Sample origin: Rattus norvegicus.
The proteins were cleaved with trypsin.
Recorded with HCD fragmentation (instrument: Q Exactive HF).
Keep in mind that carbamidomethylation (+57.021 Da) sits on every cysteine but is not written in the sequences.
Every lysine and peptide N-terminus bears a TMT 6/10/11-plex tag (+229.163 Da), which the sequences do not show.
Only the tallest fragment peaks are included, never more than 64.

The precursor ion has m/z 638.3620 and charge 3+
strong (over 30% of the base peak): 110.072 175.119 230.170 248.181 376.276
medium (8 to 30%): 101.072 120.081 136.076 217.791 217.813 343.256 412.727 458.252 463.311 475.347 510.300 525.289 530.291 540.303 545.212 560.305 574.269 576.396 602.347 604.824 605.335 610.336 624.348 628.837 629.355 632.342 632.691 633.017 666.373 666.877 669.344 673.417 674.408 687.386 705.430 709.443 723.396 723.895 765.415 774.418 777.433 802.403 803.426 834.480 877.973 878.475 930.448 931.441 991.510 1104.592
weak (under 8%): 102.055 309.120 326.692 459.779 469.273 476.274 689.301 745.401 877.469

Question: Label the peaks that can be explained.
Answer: y_1 +K 376.276, y_2 +S 463.311, y_3 +L 576.396, y_4 +E 705.430, y_5 +E 834.480, b_3++ +RHE 326.692, b_5++ +LW 476.274, b_6++ +Q 540.303, b_7++ +E 604.824, b_8++ +E 669.344, prec-NH3+++ 632.691, imm. Q 101.072, imm. E 102.055, imm. H 110.072, whole tag 230.170

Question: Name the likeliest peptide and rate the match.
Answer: RHELWQEELSK 0.99